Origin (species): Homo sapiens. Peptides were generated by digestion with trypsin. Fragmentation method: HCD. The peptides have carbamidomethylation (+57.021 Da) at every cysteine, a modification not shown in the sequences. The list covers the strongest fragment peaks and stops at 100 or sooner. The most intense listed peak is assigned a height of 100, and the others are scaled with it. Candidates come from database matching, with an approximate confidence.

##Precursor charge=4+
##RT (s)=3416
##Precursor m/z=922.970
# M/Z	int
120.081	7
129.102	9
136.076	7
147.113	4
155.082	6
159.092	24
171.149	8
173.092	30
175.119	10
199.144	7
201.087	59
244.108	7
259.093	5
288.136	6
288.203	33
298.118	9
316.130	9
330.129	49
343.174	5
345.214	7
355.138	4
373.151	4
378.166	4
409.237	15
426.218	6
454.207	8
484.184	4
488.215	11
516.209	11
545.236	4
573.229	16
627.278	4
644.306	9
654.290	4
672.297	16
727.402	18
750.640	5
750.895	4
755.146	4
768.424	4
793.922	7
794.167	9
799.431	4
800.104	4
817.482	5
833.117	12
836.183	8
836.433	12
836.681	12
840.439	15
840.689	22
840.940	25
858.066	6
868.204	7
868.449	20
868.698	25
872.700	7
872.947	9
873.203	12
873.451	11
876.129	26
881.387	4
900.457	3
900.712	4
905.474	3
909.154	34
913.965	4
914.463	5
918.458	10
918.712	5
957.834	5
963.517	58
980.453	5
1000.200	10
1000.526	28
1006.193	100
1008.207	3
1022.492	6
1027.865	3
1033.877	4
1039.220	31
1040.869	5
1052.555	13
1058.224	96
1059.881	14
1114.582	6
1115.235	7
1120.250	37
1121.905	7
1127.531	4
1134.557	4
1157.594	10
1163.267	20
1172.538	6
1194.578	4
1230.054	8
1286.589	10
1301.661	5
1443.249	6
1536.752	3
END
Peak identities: y25(3+) at 1006.193 | y27(3+) at 1058.224 | b2 at 201.087 | b3 at 330.129 | y28(3+) at 1120.250 | y23(3+) at 909.154 | y2 at 288.203 | y26(3+) at 1039.220 | a2 at 173.092 | y22(3+) at 876.129 | y28(4+) iso2 at 840.940 | W immonium at 159.092 | y28(4+) iso1 at 840.689 | y29(3+) at 1163.267 | y11(2+) at 727.402 | b6 at 672.297 | b5 at 573.229 | y28(4+) at 840.439 | y6(2+) at 409.237 | y29(4+) iso2 at 873.203 | y21(3+) at 833.117 | y29(4+) iso3 at 873.451 | b4 at 516.209 | a4 at 488.215 | y1 at 175.119 | b16(2+) at 918.458 | y29(4+) iso1 at 872.947 | a6 at 644.306 | int(EW) at 316.130 | int(EW-18) at 298.118 | Y immonium at 136.076 | F immonium at 120.081 | y29(4+) at 872.700 | int(WG) at 244.108 | int(EW-28) at 288.136 | int(EE) at 259.093 | int(WGV) at 343.174 | y20(3+) at 799.431 | b6-18 at 654.290 | int(EWG) at 373.151 | int(EWG-18) at 355.138 | a5 at 545.236
What it could be: {"AEEWGVQYVETSAKTRANVDKVFFDLMREIR selected as M+1": 0.80}